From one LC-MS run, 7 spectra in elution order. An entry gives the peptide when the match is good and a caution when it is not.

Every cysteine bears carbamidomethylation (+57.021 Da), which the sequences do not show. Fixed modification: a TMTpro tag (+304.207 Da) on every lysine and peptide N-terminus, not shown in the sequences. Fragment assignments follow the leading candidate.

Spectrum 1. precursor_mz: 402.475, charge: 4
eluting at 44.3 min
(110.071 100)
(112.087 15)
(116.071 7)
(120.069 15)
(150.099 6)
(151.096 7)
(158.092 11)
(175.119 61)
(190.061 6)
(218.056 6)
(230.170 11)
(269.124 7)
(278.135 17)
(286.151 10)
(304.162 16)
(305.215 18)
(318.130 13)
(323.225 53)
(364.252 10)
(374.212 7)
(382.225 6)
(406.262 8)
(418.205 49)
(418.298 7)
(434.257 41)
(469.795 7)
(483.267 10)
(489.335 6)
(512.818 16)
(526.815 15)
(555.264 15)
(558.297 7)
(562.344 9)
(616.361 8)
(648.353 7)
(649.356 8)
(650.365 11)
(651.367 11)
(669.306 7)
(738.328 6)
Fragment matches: no assignments
Likeliest peptide: unknown

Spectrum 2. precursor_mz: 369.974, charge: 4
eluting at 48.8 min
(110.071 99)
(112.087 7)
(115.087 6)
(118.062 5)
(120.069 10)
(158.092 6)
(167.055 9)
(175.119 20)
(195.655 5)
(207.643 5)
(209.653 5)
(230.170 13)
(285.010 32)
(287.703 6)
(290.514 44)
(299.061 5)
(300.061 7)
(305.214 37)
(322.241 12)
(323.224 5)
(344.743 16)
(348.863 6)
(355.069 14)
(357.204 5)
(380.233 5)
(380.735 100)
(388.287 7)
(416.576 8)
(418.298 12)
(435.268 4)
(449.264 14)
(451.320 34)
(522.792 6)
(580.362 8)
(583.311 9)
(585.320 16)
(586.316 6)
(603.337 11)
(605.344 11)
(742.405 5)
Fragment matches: 110.071 -> immonium H | 112.087 -> immonium R-NH3 | 287.703 -> b2++ | 305.214 -> tag ion | 323.224 -> b3++ | 380.735 -> b4++ | 418.298 -> b1 | 449.264 -> b5++ | 451.320 -> y1 | 580.362 -> y2
Likeliest peptide: IRADHEK
Estimated confidence: very likely
Not ruled out: n/a
Formula: C52[13C]14H111N15[15N]4O18; Matched intensity: 51%; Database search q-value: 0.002

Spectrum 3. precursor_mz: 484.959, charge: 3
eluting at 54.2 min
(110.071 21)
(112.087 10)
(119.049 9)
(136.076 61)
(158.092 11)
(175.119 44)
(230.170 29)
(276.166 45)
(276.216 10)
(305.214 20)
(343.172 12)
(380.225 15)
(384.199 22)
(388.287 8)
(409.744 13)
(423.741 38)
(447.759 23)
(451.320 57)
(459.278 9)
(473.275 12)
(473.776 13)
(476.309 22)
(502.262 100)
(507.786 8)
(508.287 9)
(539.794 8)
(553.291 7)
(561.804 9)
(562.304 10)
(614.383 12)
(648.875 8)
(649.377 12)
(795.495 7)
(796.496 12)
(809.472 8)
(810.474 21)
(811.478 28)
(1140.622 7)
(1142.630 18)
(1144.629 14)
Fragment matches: 112.087 -> immonium R-NH3 | 158.092 -> y1-NH3 | 175.119 -> y1 | 276.166 -> y2 | 305.214 -> tag ion | 476.309 -> b3++ | 502.262 -> y4
Likeliest peptide: VKDPETR
Estimated confidence: toss-up
Not ruled out: n/a

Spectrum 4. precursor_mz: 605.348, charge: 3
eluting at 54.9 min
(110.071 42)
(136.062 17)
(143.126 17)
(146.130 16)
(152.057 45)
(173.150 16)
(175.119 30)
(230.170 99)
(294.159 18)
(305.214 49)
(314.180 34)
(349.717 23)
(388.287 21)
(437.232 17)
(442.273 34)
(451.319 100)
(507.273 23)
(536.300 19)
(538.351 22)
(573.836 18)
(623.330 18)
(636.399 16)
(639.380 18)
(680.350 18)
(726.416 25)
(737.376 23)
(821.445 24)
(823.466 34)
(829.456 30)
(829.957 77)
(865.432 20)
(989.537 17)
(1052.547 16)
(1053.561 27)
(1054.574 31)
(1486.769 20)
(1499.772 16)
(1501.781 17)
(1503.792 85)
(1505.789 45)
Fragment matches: 305.214 -> tag ion | 451.319 -> y1 | 507.273 -> b2
Likeliest peptide: SDLSRPTSSQK
Estimated confidence: toss-up
Not ruled out: LRGESGLSLERHR (long shot)
The evidence is split between these peptides.
Looks chimeric with: SGSSGGQQPSGMK [z=3] - 536.300 -> b3 | 623.330 -> b4 | 639.380 -> y3 | 680.350 -> b5 | 726.416 -> y4 | 737.376 -> b6 | 823.466 -> y5 | 865.432 -> b7

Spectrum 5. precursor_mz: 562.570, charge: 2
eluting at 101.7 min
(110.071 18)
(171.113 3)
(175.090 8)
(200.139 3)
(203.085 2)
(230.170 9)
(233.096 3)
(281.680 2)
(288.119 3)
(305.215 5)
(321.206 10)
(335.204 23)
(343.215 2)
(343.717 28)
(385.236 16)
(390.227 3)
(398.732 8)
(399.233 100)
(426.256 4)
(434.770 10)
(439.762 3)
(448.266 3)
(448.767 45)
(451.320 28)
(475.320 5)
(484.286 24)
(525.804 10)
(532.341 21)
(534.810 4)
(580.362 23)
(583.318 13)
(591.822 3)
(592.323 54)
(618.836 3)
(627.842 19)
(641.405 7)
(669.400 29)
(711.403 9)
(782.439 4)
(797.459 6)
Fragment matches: no assignments
Likeliest peptide: none found
Some peaks fit a peptide that may have been co-isolated: GLGHQVATDALVAMEK [z=4] - 451.320 -> y1 | 475.320 -> b2 | 532.341 -> b3 | 580.362 -> y2 | 669.400 -> b4 | 711.403 -> y3 | 782.439 -> y4 | 797.459 -> b5

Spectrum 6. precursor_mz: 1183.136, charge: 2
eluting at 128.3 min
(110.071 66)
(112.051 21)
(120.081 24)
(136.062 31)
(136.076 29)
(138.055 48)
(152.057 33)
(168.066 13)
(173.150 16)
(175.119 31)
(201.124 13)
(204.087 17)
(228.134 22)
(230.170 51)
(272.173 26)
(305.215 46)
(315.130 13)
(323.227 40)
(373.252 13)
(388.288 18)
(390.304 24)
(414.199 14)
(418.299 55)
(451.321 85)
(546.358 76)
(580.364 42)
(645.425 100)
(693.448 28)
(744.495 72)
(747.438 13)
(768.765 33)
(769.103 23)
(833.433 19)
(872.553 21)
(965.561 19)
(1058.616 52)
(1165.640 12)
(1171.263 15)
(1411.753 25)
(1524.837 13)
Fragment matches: no assignments
Likeliest peptide: no reliable match

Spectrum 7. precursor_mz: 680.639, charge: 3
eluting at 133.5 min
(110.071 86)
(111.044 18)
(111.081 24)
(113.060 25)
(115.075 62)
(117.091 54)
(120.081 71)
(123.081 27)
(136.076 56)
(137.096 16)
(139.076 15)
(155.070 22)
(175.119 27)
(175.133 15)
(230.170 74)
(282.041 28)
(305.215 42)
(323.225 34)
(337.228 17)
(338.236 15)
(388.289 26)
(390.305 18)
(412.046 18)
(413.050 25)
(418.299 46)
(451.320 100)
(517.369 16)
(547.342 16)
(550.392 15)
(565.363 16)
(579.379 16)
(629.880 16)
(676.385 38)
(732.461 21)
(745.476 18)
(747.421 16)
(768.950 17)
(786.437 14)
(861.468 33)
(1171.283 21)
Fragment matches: no assignments
Likeliest peptide: unassigned

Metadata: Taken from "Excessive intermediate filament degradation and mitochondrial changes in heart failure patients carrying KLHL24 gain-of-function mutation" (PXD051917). Biological source: Homo sapiens. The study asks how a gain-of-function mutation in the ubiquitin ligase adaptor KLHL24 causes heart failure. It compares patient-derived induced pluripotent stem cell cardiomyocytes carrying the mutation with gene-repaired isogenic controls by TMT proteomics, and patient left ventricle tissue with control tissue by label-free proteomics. Proteins were subjected to digestion with trypsin. Mass spectrometer Orbitrap Exploris 480, fragmentation HCD.